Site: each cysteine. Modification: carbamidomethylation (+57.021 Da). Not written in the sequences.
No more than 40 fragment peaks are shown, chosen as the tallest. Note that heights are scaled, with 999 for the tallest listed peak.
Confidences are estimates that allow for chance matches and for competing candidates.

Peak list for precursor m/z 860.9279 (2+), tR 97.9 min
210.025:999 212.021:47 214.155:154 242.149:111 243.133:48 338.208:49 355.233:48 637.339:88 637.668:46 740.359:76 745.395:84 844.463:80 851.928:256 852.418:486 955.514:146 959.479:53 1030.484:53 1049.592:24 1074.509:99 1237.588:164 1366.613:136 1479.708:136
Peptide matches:
* QLLEYDDVANEQRK | confident, 99%
Mods: none; Calculated mass: 1719.8428 Da; Precursor mass error: -0.9 ppm; Intensity explained: 60%; Cleavages seen: 7 of 13; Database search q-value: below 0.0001; Source protein: Protein translocase subunit SecA (secA, Q88N69); Order not shown by the fragments: Q1-L2, A9-K14
Ions assigned:
210.025 999 ?
212.021 47 ?
214.155 154 a2
242.149 111 b2
243.133 48 internal LE
338.208 49 b3-NH3
355.233 48 b3
637.339 88 ?
637.668 46 ?
740.359 76 y12^2
745.395 84 y6
844.463 80 y7
851.928 256 precursor-H2O^2
852.418 486 precursor-NH3^2
955.514 146 ?
959.479 53 y8
1030.484 53 b9-NH3
1049.592 24 ?
1074.509 99 y9
1237.588 164 y10
1366.613 136 y11
1479.708 136 y12

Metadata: Sampled organism(s): Pseudomonas putida KT2440. Digestion: trypsin. Acquisition instrument: LTQ Orbitrap XL.